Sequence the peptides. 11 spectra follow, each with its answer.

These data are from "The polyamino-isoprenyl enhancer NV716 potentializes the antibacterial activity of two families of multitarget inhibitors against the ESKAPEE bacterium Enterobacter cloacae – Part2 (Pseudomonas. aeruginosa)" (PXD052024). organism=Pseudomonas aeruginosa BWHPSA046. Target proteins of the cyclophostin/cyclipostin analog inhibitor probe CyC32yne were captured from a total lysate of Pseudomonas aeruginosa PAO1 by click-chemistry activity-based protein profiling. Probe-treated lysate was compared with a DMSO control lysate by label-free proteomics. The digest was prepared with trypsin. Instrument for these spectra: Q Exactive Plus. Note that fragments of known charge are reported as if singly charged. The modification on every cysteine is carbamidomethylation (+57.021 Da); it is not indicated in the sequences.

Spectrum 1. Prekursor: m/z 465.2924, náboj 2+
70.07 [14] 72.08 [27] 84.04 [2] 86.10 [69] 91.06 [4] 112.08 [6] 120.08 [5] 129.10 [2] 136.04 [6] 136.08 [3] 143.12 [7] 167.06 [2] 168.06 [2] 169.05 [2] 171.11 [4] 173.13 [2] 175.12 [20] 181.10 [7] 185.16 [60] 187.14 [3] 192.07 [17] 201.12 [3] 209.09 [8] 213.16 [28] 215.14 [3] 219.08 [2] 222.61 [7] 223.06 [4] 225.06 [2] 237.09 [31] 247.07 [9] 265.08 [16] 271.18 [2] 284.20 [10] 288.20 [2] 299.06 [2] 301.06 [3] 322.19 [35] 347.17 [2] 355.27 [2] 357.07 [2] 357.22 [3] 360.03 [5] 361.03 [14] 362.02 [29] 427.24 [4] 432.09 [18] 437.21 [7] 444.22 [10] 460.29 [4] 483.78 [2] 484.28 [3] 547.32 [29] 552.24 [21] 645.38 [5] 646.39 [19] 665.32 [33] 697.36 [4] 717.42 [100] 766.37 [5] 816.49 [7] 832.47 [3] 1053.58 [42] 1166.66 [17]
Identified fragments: 717.42 y(7) | 86.10 Imm-L/I | 185.16 a(2) | 547.32 y(5) | 213.16 b(2) | 72.08 Imm-V | 175.12 y(1) | 646.39 y(6) | 284.20 b(3) | 143.12 internal VA-CO | 816.49 y(8) | 171.11 internal VA | 460.29 y(4) | 187.14 internal TL-CO | 215.14 internal TL | 288.20 y(2) | 271.18 y(2)-NH3
Suggested sequence: LVAVSATLR, probability 0.99

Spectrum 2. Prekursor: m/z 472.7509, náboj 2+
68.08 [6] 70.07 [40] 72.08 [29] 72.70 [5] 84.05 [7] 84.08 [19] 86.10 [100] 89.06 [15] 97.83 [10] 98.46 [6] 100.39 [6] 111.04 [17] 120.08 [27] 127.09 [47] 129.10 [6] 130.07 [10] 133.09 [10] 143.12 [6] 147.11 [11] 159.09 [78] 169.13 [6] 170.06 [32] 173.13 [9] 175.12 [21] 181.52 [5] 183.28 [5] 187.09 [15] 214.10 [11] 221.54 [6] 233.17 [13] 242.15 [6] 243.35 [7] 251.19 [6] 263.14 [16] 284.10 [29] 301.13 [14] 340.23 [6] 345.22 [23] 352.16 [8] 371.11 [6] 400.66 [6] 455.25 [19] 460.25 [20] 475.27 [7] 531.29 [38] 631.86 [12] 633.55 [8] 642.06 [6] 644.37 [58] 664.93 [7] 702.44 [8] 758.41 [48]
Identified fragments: 86.10 Imm-L/I | 159.09 Imm-W | 644.37 y(6) | 758.41 y(7) | 531.29 y(5) | 284.10 b(2)-NH3 | 72.08 Imm-V | 345.22 y(3) | 175.12 y(1) | 460.25 y(4) | 301.13 b(2)
Suggested sequence: WNLADAVR, probability 0.99

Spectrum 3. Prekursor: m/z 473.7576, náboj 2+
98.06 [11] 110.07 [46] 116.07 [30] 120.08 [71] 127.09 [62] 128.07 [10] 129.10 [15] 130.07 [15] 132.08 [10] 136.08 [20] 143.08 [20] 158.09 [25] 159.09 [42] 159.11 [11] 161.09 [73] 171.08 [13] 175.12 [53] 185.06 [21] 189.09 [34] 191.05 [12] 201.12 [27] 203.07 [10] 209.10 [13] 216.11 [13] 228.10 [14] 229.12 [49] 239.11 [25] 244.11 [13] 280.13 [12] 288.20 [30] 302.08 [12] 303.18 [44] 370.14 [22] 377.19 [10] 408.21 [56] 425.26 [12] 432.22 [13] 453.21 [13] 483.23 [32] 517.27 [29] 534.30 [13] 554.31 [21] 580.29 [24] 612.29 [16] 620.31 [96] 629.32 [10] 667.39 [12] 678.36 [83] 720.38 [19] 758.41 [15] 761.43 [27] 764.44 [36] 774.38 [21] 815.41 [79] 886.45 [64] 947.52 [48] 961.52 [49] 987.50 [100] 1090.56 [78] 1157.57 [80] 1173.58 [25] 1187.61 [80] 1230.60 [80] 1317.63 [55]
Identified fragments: 175.12 y(1) | 110.07 Imm-H | 764.44 y(6) | 158.09 y(1)-NH3 | 554.31 y(4) | 425.26 y(3) | 280.13 b(3) | 667.39 y(5)
Suggested sequence: [Gln->pyro-Glu]-QAPLELHR, probability 0.90

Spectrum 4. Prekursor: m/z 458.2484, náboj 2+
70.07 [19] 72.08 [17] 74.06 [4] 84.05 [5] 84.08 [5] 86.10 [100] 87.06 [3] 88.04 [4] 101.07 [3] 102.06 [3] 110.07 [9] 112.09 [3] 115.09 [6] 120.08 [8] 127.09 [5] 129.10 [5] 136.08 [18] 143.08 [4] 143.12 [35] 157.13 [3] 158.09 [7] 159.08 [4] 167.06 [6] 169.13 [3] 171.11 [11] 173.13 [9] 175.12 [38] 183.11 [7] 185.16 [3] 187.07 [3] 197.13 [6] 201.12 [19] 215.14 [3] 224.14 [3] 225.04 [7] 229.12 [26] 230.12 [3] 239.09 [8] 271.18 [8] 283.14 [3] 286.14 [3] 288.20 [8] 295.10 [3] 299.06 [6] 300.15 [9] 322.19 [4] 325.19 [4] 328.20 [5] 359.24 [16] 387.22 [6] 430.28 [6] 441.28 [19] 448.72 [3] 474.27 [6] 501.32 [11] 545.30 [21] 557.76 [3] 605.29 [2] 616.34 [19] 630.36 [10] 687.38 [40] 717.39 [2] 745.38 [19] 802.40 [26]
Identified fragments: 86.10 Imm-L/I | 687.38 y(7) | 175.12 y(1) | 229.12 b(2) | 802.40 y(8) | 545.30 y(5) | 201.12 a(2) | 616.34 y(6) | 359.24 y(3) | 300.15 b(3) | 288.20 y(2) | 271.18 y(2)-NH3 | 158.09 y(1)-NH3 | 474.27 y(4) | 115.09 internal AA-CO | 88.04 Imm-D | 159.08 internal DA-CO | 143.08 internal AA | 112.09 Imm-R-NH3 | 187.07 internal DA
Suggested sequence: LDAAADALR, probability 0.99

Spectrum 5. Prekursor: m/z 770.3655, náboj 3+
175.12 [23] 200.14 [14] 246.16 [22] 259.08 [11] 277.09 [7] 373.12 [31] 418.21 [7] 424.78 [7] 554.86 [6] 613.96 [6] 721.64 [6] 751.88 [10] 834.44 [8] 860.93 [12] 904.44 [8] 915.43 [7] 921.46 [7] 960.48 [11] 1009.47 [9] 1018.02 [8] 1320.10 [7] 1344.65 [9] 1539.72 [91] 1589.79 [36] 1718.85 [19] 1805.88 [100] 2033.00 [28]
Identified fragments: 1805.88 y(16) | 1589.79 y(14) | 373.12 b(3)-H2O | 2033.00 y(18) | 175.12 y(1) | 246.16 y(2) | 1718.85 y(15) | 259.08 b(2)-H2O | 751.88 y(13)++ | 418.21 y(4) | 277.09 b(2)
Suggested sequence: EM[Oxidation]NLSESTFVLRPQQDGDAR, probability 0.90

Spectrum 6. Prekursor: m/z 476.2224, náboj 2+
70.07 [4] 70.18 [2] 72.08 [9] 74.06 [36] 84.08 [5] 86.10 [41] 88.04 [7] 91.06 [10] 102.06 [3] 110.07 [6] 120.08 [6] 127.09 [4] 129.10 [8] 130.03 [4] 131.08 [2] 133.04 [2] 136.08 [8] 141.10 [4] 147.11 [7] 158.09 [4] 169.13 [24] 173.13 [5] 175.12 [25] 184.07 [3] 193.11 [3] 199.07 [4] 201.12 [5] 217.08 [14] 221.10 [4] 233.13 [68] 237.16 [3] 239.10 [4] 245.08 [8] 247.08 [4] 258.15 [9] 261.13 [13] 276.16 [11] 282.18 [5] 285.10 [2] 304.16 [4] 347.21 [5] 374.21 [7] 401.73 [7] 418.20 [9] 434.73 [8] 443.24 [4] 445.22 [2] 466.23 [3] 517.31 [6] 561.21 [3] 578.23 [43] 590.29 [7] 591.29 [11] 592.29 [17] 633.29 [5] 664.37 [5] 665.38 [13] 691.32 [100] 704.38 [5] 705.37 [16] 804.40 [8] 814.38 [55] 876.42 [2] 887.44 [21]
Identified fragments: 691.32 y(5) | 233.13 a(2) | 578.23 y(4) | 86.10 Imm-L/I | 175.12 y(1) | 261.13 b(2) | 418.20 y(3) | 804.40 y(6) | 374.21 b(3) | 304.16 y(2) | 158.09 y(1)-NH3 | 102.06 Imm-E | 561.21 y(4)-NH3 | 133.04 Imm-C(cam)
Suggested sequence: M[Oxidation]ILCNER, probability 0.99

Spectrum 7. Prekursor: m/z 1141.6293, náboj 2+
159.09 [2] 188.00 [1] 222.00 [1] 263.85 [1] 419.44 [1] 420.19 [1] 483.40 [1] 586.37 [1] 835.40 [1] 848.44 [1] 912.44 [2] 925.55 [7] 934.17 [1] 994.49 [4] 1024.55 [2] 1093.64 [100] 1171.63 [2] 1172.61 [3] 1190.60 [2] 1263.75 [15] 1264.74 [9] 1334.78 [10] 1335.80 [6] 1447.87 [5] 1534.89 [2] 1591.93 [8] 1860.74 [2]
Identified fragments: 1093.64 y(11) | 1263.75 y(13) | 1334.78 y(14) | 1591.93 y(17) | 925.55 y(9) | 1447.87 y(15) | 1172.61 b(13)-NH3 | 1534.89 y(16) | 1171.63 b(13)-H2O | 420.19 internal GSFQ | 835.40 b(9) | 586.37 y(6)
Suggested sequence: TAVGSFQGSLAGIPAPELGAAVIR, probability 0.90

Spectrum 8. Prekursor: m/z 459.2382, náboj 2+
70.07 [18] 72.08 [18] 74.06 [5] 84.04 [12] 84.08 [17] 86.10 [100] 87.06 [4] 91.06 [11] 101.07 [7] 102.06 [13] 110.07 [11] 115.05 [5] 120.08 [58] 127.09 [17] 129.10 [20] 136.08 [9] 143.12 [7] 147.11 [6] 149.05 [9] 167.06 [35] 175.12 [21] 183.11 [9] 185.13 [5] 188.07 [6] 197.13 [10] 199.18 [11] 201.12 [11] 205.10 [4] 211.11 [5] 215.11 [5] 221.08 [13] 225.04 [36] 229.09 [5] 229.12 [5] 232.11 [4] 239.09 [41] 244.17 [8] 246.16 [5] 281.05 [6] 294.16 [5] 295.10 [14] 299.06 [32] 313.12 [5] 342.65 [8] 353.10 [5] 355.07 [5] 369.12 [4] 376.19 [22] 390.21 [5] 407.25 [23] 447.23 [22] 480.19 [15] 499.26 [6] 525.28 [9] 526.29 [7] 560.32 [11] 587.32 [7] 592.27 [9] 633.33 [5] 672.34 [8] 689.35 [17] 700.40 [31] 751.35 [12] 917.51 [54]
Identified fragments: 86.10 Imm-L/I | 447.23 y(5) | 175.12 y(1) | 72.08 Imm-V | 689.35 y(7) | 102.06 a(1) | 84.04 Imm-E-H2O | 560.32 y(6) | 201.12 a(2) | 246.16 y(2) | 390.21 y(4) | 229.12 b(2) | 211.11 b(2)-H2O | 215.11 y(5)-H2O++
Suggested sequence: EVELGSGAR, probability 0.99

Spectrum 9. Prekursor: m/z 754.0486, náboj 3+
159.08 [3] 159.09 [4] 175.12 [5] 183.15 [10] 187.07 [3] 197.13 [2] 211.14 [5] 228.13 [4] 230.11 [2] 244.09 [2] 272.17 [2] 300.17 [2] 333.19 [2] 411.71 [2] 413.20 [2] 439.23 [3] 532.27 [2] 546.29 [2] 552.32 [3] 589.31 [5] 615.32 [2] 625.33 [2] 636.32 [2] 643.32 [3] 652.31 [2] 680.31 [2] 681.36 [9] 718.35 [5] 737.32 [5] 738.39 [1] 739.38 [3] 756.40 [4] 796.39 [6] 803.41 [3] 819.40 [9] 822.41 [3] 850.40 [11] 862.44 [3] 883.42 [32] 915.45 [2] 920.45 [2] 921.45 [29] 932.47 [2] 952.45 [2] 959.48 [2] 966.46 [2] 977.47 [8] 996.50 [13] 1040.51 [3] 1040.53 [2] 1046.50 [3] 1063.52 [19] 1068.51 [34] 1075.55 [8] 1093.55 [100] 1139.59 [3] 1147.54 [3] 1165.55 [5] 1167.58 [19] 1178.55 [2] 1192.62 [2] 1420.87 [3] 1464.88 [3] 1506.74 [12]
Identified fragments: 1093.55 y(9) | 1068.51 b(10) | 883.42 y(7) | 921.45 b(9) | 1167.58 b(11) | 996.50 y(8) | 850.40 b(8) | 183.15 internal PL-CO | 681.36 y(5) | 1075.55 y(9)-H2O | 796.39 y(6) | 175.12 y(1) | 211.14 internal PL | 737.32 b(7) | 1040.51 a(10) | 187.07 b(2) | 439.23 y(3) | 552.32 y(4) | 159.08 a(2) | 1139.59 a(11) | 1192.62 y(10) | 680.31 b(6) | 652.31 a(6) | 413.20 internal PLSD | 197.13 internal VP
Suggested sequence: DAVEQHGIAFVPLSDELTYR, probability 0.99

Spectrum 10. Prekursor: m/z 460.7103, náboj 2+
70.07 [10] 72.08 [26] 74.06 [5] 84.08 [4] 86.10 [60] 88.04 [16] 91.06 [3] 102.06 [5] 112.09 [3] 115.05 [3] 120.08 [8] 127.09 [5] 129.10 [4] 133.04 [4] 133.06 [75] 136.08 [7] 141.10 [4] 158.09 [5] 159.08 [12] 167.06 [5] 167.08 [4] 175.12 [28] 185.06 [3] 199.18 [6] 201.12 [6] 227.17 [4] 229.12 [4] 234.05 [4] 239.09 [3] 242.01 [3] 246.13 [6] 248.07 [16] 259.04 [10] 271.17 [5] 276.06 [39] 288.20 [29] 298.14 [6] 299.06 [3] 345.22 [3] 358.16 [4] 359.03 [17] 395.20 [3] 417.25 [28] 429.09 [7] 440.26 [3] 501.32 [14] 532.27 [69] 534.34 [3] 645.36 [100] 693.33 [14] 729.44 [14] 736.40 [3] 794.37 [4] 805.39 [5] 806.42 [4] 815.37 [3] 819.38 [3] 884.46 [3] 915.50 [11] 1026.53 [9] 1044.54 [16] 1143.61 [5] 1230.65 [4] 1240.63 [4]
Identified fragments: 645.36 y(5) | 532.27 y(4) | 86.10 Imm-L/I | 276.06 b(2) | 288.20 y(2) | 175.12 y(1) | 417.25 y(3) | 88.04 a(1) | 248.07 a(2) | 201.12 internal LD-CO | 102.06 Imm-E | 158.09 y(1)-NH3 | 271.17 y(2)-NH3 | 805.39 y(6) | 133.04 Imm-C(cam) | 229.12 internal LD | 358.16 internal LDE | 112.09 Imm-R-NH3
Suggested sequence: DCLDELR, probability 0.99

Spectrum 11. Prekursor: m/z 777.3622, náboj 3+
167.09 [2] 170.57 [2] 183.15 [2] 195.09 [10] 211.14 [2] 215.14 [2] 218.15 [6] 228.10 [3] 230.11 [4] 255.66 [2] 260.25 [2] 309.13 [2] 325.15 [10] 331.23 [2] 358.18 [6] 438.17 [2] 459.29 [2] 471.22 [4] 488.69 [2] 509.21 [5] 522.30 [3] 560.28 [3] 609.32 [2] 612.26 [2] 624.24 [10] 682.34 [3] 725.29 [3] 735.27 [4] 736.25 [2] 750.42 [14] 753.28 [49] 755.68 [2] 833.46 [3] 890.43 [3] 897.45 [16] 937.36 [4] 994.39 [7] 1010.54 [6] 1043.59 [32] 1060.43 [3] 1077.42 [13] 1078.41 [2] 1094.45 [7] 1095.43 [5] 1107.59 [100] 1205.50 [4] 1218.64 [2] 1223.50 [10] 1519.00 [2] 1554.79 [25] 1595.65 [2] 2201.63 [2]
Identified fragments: 1107.59 y(9) | 753.28 b(7) | 1043.59 y(9)-CH4SO | 897.45 y(7) | 750.42 y(6) | 1077.42 b(11)-H2O | 1223.50 b(12) | 195.09 b(2) | 624.24 b(6) | 994.39 b(10) | 358.18 internal PLM[Oxidation] | 218.15 y(2) | 1010.54 y(8) | 509.21 b(5) | 1095.43 b(11) | 230.11 internal TQ | 471.22 internal PSGTQ | 937.36 b(9) | 735.27 b(7)-H2O | 725.29 a(7) | 833.46 y(7)-CH4SO | 183.15 internal PL-CO | 736.25 b(7)-NH3 | 1078.41 b(11)-NH3 | 459.29 y(4) | 309.13 b(3) | 331.23 y(3) | 438.17 b(4) | 488.69 b(10)-H2O++ | 167.09 a(2) | 211.14 internal PL
Suggested sequence: GHNEADEPSGTQPLM[Oxidation]YQQIAK, probability 0.99